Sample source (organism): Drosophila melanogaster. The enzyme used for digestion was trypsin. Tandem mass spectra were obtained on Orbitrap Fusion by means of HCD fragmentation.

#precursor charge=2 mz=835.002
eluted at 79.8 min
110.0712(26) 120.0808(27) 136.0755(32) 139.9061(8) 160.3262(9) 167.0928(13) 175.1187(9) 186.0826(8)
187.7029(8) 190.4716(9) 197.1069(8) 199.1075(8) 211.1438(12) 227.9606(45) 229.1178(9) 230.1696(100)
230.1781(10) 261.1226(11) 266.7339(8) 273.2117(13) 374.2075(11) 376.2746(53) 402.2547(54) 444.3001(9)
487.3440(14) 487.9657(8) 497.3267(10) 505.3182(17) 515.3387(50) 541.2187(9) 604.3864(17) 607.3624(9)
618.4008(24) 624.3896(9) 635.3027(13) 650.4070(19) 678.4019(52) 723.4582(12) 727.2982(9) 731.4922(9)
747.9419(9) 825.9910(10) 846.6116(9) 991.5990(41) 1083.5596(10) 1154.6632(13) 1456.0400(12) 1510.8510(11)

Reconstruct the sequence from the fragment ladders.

Given a precursor m/z of 835.002 and a charge of 2+, the neutral mass equals 1667.989 Da.

y series (read from the C-terminus; start 19.018, water plus a proton):
y1 376.2746: +357.2568 = K(+229.16)
y2 505.3182: +129.0436 = E
y3 618.4008: +113.0826 = L/I
y4 731.4922: +113.0914 = L/I
y6 991.5990: +260.1068 = tentatively L/I + M(+15.99), or P + Y, order unknown
y7 1154.6632: +163.0642 = Y
Remaining mass between the last y ion and MH+: 514.33 = an open gap

b-ion series, N-terminus onward, starting at 1.007 (a proton):
b2 402.2547: +401.2474 = tentatively A + T, after taking off the terminal +229.16, order unknown
b3 515.3387: +113.0840 = L/I
b4 678.4019: +163.0632 = Y

Sequence with mass gaps: <gap 401.2474>LY<gap 260.1068>LLEK(+229.16). Leu and Ile weigh the same, so both are written L.

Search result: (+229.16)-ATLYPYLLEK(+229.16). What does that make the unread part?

401.2474: (+229.16)-AT, 401.248 by calculation
260.1068: PY, 260.116 by calculation
Calculated mass 1667.990 Da; observed 1667.989 Da.

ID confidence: very strong
Fragment ions: 136.0755 is immonium Y, 230.1696 is tag ion, 261.1226 is YP internal, 273.2117 is a1+, 374.2075 is LYP internal, 376.2746 is y1+, 402.2547 is b2+, 487.3440 is a3+, 497.3267 is b3-H2O+, 505.3182 is y2+, 515.3387 is b3+, 618.4008 is y3+, 650.4070 is a4+, 678.4019 is b4+, 731.4922 is y4+, 825.9910 is p-H2O++, 991.5990 is y6+, 1154.6632 is y7+